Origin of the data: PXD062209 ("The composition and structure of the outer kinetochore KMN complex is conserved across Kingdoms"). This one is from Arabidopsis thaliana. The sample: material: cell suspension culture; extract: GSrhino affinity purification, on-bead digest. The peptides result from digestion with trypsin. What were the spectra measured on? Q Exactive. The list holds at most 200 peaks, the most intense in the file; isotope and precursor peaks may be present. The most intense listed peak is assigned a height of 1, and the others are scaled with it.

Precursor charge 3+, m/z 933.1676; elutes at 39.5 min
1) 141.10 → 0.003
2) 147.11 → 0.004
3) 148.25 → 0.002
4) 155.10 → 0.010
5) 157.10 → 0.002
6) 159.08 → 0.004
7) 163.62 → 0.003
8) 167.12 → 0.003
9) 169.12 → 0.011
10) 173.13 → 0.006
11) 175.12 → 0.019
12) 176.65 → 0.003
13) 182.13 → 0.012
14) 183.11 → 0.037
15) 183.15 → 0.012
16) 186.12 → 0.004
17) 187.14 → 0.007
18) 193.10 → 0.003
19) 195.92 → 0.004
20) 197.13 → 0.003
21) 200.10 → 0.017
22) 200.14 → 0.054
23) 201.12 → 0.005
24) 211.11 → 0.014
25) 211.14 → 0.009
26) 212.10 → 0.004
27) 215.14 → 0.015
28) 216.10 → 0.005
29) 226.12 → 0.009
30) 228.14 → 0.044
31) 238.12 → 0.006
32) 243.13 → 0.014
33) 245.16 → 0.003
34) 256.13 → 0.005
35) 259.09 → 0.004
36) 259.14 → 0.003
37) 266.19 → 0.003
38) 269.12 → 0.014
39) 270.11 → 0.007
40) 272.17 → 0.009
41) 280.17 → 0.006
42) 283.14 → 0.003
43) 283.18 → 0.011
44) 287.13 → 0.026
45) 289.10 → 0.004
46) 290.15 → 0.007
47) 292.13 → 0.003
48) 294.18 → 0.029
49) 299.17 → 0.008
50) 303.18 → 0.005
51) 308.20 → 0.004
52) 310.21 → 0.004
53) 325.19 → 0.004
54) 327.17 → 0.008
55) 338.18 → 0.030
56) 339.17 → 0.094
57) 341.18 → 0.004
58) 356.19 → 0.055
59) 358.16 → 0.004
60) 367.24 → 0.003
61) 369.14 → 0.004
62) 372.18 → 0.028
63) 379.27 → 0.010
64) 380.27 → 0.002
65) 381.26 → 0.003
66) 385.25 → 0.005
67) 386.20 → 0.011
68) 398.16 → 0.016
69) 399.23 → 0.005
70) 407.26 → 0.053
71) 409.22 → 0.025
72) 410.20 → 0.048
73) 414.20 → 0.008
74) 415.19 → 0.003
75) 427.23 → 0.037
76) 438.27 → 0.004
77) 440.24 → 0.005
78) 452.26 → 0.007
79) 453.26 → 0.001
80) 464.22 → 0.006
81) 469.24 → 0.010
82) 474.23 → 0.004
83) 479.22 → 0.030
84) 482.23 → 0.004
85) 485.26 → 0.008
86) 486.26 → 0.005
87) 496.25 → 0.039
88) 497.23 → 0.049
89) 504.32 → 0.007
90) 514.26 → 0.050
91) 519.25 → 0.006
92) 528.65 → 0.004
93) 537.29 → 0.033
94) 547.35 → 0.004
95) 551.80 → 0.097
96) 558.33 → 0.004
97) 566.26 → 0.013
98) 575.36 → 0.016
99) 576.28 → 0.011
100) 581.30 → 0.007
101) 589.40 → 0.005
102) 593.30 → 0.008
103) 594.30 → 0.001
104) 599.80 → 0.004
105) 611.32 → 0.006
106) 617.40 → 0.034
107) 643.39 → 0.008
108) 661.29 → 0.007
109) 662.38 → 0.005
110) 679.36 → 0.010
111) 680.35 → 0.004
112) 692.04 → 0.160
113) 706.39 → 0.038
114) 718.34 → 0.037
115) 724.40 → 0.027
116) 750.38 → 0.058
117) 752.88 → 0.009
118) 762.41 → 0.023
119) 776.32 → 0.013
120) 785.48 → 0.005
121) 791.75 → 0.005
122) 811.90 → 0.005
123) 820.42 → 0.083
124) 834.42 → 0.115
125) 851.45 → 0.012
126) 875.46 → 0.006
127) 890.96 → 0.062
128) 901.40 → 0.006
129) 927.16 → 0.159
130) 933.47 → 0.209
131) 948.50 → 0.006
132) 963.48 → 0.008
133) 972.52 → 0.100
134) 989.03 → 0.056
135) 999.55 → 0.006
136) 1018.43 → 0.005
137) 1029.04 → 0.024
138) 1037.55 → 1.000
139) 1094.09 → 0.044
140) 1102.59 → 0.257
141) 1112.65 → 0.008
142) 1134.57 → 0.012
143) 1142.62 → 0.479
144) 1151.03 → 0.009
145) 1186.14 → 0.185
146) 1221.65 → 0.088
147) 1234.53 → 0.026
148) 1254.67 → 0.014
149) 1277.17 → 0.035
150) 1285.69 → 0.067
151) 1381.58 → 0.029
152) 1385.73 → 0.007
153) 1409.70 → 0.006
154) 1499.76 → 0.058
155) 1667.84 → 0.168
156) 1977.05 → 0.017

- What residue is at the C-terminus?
  Arginine, i.e. R.

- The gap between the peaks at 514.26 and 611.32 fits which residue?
  A gap of 97.06 fits proline (P), residue mass 97.05.

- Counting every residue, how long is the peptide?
  Peptide length = 26 residues.

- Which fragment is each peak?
  159.08 [int(AS)] | 175.12 [y1] | 183.15 [int(PL-CO)] | 186.12 [int(GK)] | 197.13 [int(PV)] | 200.10 [int(QA)] | 200.14 [a2] | 211.11 [b2-NH3] | 211.14 [int(PL)] | 226.12 [int(PQ)] | 228.14 [b2] | 238.12 [int(ASP-H2O)] | 256.13 [int(ASP)] | 269.12 [int(QAS-H2O)] | 270.11 [int(GDP)] | 283.18 [int(PGK)] | 287.13 [int(QAS)] | 294.18 [int(PPV)] | 299.17 [int(VQA)] | 303.18 [y2] | 308.20 [int(PLP)] | 310.21 [int(PVL)] | 338.18 [b3-H2O] | 339.17 [b3-NH3] | 356.19 [b3] | 386.20 [int(VQAS)] | 407.26 [int(LPPV)] | 409.22 [b4-H2O] | 410.20 [b4-NH3] | 427.23 [b4] | 440.24 [y3] | 486.26 [a5] | 496.25 [b5-H2O] | 497.23 [b5-NH3] | 504.32 [int(PLPPV)] | 514.26 [b5] | 537.29 [y4] | 551.80 [y9(2+)] | 566.26 [int(PAPQGD)] | 575.36 [int(PPVLPA)] | 593.30 [b6-H2O] | 611.32 [b6] | 617.40 [int(PLPPVL)] | 706.39 [b7-H2O] | 724.40 [b7] | 750.38 [y13(2+)] | 820.42 [y6] | 834.42 [y15(2+)] | 890.96 [y16(2+)] | 927.16 [prec-H2O(3+)] | 989.03 [y18(2+)] | 1037.55 [y19(2+)] | 1094.09 [y20(2+)] | 1102.59 [y9] | 1112.65 [b11-H2O] | 1142.62 [y21(2+)] | 1186.14 [y22(2+)] | 1221.65 [y23(2+)] | 1277.17 [y24-NH3(2+)] | 1285.69 [y24(2+)] | 1499.76 [y13] | 1667.84 [y15] | 1977.05 [y18]

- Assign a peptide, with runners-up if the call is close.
  #1 QVQASPLPPVLPAPQGDPGKPWPHQR [99%]

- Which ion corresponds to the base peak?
  The peak at m/z 1037.55 is assigned to y19(2+), which represents the last 19 residues (PPVLPAPQGDPGKPWPHQR), charge 2+.

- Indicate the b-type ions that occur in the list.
  b2, b3, b4, b5, b6 and b7.

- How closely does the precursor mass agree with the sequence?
  Error in ppm: -0.5 (calculated m/z 933.1681).

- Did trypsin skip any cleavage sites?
  Zero missed sites.